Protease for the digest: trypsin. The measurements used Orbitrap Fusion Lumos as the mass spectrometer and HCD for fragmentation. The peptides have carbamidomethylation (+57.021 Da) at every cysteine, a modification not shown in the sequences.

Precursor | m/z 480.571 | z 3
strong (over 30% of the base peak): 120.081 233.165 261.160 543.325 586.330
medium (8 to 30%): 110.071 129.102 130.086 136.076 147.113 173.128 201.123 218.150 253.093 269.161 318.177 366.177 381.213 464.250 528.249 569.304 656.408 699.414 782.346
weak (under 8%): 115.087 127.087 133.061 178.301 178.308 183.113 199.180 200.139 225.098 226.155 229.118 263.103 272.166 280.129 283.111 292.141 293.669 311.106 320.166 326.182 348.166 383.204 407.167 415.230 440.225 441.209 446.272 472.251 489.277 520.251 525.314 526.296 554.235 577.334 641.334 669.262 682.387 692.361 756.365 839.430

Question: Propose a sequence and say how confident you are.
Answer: LDHKFDLM[Oxidation]YNK (confident, 98%)

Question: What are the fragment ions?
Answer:
110.071,immonium H
120.081,immonium F
129.102,y(1)-18
130.086,y(1)-17
136.076,immonium Y
147.113,y(1)
201.123,a(2)
229.118,b(2)
261.160,y(2)
348.166,b(3)-18
366.177,b(3)
554.235,y(4)-17
641.334,b(5)
756.365,b(6)
782.346,y(6)-17

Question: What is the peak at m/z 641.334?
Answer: m/z 641.334 is b(5): the first 5 residues (LDHKF), charge 1+.

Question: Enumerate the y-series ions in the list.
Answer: y1 and y2.

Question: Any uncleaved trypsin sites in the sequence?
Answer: 1 left uncut: after K4.

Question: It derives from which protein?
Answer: Tubulin alpha chain (O3P69_015280, A0AAW0T618), residues 357 to 367.